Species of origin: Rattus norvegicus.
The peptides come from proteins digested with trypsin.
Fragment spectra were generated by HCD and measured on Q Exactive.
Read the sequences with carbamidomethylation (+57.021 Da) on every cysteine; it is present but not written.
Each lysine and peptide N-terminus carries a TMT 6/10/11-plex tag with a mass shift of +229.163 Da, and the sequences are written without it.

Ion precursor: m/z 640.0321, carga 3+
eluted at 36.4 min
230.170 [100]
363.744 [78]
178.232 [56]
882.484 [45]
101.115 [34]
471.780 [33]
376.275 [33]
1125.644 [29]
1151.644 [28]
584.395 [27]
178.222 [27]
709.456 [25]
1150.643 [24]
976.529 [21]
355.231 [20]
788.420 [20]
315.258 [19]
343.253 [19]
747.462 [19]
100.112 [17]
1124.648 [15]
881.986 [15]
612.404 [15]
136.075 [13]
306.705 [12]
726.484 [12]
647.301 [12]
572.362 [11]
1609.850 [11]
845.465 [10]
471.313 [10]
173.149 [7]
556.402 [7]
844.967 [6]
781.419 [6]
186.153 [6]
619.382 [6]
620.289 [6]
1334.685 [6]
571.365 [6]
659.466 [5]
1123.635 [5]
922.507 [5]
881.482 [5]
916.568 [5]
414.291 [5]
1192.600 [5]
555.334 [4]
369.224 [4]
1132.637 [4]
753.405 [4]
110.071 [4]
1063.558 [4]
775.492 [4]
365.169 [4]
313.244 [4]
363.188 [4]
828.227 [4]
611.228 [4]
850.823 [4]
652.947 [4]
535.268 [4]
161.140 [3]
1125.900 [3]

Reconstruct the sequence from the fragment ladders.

At charge 3+, a precursor m/z of 640.0321 gives a neutral mass of 1917.074 Da.

y ladder (C-terminus first), start = water + proton (19.018):
y1 376.275: +357.257 = K(+229.16)
y? 726.484: +350.209 = a gap (residues unknown)
y? 1334.685: +608.201 = a gap (residues unknown)
Step from the last y ion to MH+: 583.40 = a gap (residues unknown)

From the N-terminus, the b series, with one proton (1.007) as its origin:
b1 343.253: +342.246 = L/I with the terminal +229.16
b2 414.291: +71.038 = A
b3 471.313: +57.022 = G
b4 584.395: +113.082 = L/I
b5 747.462: +163.067 = Y
b7 976.529: +229.067 = a gap consistent with D + N
b8 1063.558: +87.029 = S
b9 1192.600: +129.042 = E

The steps fix LAGLY(229.067 Da)SE(350.209 Da)K, where a mass stands for residues that they leave open. Mass does not tell L from I, so L stands for either.

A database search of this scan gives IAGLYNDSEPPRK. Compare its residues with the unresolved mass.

ND accounts for the 229.067 gap (calc. 229.070).
PPR accounts for the 350.209 gap (calc. 350.207).
Whole peptide: calculated 1917.073 Da, measured 1917.074.

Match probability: 99%
Peak annotations: immonium Y (136.075) | whole tag (230.170) | y3-NH3++ (306.705) | a1 (315.258) | b1 (343.253) | y4-NH3++ (355.231) | y4++ (363.744) | y1 (376.275) | b2 (414.291) | b3 (471.313) | y6++ (471.780) | a4 (556.402) | b4 (584.395) | y3-NH3 (612.404) | y4-NH3 (709.456) | y4 (726.484) | b5 (747.462) | y12++ (788.420) | b7 (976.529) | b8 (1063.558) | b9 (1192.600) | y9 (1334.685)